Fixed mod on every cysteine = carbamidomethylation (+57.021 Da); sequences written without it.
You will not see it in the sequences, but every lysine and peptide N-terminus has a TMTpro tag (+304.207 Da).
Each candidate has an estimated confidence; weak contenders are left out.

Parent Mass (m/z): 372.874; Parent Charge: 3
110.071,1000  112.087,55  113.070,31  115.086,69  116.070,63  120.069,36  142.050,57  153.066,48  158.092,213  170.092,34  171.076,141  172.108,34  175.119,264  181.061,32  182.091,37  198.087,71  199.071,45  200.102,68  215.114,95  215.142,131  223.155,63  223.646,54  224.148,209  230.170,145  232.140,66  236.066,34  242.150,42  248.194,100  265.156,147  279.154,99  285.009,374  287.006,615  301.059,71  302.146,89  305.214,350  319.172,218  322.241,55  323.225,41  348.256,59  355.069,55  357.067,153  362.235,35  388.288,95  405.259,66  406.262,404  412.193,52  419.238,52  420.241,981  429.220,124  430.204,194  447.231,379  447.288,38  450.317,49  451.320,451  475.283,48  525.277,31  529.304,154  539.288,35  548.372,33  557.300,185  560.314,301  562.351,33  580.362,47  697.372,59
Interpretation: DHLQSGR (confidence 0.99)
Formula: C40[13C]7H78N14[15N]2O15; Monoisotopic mass: 1115.6008 Da; Explained intensity: 52%; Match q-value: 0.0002; Organism: Mus musculus; Precursor neutral mass: 1115.600 Da
Marked peaks: 110.071 = imm. H | 112.087 = imm. R-NH3 | 158.092 = y1-NH3+ | 175.119 = y1+ | 215.114 = y2-NH3+ | 232.140 = y2+ | 242.150 = int. LQ | 279.154 = b2++ | 302.146 = y3-NH3+ | 305.214 = tag ion | 319.172 = y3+ | 420.241 = b1+ | 429.220 = y4-H2O+ | 430.204 = y4-NH3+ | 447.231 = y4+ | 529.304 = a2+ | 539.288 = b2-H2O+ | 557.300 = b2+ | 560.314 = y5+ | 697.372 = y6+

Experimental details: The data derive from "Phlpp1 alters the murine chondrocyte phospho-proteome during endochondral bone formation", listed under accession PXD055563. The specimen is from Mus musculus. The sample: material: chondrocytes; extract: total protein (unenriched); fraction: 05. Proteins were digested with trypsin. Acquisition was done on Orbitrap Fusion Lumos.